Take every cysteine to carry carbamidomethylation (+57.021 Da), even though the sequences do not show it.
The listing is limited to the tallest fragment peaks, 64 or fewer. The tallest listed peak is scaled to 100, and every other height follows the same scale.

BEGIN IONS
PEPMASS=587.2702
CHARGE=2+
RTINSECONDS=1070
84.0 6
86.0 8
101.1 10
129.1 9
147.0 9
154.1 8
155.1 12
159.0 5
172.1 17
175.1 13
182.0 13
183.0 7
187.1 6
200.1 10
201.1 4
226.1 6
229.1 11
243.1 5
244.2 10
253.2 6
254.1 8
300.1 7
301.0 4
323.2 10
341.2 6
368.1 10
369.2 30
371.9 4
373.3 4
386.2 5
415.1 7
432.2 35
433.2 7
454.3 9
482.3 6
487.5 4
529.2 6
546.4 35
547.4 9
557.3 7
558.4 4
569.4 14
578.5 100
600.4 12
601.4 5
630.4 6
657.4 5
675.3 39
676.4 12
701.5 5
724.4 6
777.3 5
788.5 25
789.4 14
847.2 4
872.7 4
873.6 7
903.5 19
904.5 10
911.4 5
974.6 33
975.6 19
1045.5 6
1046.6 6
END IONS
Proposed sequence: QAADLENPCR
Posterior probability: 99%
Chemical formula: C46H76N16O18S; Precursor error: +1.2 ppm; Share of listed intensity explained: 71%; Species: Toxoplasma gondii; Observed mass: 1172.526 Da; Order not shown by the fragments: P8-C9
Ions assigned: 86.0 (imm. L/I), 101.1 (a1+), 172.1 (a2+), 175.1 (y1+), 182.0 (b2-H2O+), 200.1 (b2+), 243.1 (a3+), 253.2 (b3-H2O+), 254.1 (b3-NH3+), 368.1 (b4-H2O+), 369.2 (b4-NH3+), 386.2 (b4+), 432.2 (y3+), 433.2 (y3+ iso1), 482.3 (b5-NH3+), 529.2 (y4-NH3+), 546.4 (y4+), 547.4 (y4+ iso1), 578.5 (parent-H2O++), 600.4 (a6+), 657.4 (y5-H2O+), 675.3 (y5+), 676.4 (y5+ iso1), 724.4 (b7-H2O+), 788.5 (y6+), 789.4 (y6+ iso1), 903.5 (y7+), 904.5 (y7+ iso1), 974.6 (y8+), 975.6 (y8+ iso1), 1045.5 (y9+)

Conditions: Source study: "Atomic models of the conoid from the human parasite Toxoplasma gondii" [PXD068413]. Sample: Toxoplasma gondii. The protease here was trypsin. Tandem mass spectra were obtained on Orbitrap Eclipse. Expect fragment mass errors of up to 0.5 m/z.